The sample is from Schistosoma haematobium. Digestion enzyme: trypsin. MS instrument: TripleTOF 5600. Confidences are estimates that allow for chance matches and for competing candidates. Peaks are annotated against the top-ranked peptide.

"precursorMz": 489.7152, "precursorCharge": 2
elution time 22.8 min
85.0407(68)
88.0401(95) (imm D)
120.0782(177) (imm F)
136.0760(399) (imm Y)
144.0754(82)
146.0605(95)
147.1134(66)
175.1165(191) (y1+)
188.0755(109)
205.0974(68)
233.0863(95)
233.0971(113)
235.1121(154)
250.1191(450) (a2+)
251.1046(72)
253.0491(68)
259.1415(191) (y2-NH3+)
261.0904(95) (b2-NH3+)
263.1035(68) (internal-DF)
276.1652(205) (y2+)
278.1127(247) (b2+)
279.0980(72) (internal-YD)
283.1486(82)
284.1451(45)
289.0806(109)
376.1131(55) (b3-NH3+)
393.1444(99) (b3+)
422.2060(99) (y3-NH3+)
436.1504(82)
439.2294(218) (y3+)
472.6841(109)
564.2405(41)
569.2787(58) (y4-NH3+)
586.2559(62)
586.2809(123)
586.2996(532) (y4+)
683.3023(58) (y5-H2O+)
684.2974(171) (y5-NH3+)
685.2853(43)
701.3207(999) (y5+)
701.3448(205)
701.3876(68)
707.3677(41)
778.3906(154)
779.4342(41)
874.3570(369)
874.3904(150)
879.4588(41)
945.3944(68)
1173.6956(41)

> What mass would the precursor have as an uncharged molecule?
Mass (neutral) 977.416 Da, computed as (m/z − 1.00728) × 2.

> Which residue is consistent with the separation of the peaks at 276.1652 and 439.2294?
A difference of 163.0642 is observed; it matches tyrosine (Y), residue mass 163.0633.

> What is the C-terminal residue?
Arginine, written R.

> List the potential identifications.
NYDFYTR
Confidence in the match: 99%

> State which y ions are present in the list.
y1, y2, y3, y4 and y5.

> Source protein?
GLIPR1-like protein 1 (MS3_07294, A0A094ZX17), residues 120 to 126.

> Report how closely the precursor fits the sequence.
The mass error is -8.6 ppm, as the calculated m/z is 489.7194.